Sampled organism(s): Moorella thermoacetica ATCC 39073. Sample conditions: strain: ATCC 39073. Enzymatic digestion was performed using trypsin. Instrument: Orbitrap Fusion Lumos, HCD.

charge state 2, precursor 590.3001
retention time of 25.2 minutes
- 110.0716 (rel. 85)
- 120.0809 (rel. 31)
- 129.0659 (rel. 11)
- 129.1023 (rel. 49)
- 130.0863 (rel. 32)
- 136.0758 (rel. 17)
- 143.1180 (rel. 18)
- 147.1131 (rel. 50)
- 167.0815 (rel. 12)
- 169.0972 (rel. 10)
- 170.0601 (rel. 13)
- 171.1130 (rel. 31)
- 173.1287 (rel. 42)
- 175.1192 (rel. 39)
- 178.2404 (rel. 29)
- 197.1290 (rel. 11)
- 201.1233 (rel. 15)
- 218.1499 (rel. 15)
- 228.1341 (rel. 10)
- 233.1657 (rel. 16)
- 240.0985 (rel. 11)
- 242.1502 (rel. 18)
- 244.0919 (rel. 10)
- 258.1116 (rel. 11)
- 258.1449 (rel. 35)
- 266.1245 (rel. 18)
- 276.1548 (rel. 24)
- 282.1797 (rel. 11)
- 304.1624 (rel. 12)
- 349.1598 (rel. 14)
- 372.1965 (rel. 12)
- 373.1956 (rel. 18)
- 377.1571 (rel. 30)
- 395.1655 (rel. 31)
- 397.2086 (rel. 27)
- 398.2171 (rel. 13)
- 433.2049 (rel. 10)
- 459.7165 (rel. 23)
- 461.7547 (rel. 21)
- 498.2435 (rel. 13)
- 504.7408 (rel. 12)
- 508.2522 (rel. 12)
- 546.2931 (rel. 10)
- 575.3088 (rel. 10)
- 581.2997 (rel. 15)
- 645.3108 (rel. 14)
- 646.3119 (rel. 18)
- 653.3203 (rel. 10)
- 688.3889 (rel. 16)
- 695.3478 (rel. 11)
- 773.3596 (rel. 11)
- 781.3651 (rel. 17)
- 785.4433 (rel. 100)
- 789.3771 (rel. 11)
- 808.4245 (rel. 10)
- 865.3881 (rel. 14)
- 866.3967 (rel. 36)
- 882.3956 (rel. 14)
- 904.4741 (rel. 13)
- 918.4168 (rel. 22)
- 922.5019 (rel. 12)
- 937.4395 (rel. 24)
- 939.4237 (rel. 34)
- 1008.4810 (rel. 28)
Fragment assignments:
m/z 785.44: y7
m/z 110.07: imm H
m/z 147.11: y1
m/z 129.10: y1-H2O
m/z 258.14: y2-H2O
m/z 130.09: y1-NH3
m/z 395.17: b3
m/z 377.16: b3-H2O
m/z 397.21: int(PLAD)
m/z 276.15: y2
m/z 461.75: y8++
m/z 688.39: y6
m/z 581.30: precursor-H2O++
m/z 508.25: b9-H2O++
m/z 922.50: y8
m/z 282.18: int(PLA)
m/z 773.36: b7-H2O
m/z 240.10: b2-H2O
m/z 258.11: b2
m/z 575.31: y5
Best candidate: EQHPLADLEK (0.90)
Molecular formula: C51H82N14O18
Monoisotopic mass: 1178.5932 Da
Precursor mass error: -6.4 ppm
Measured neutral mass: 1178.586 Da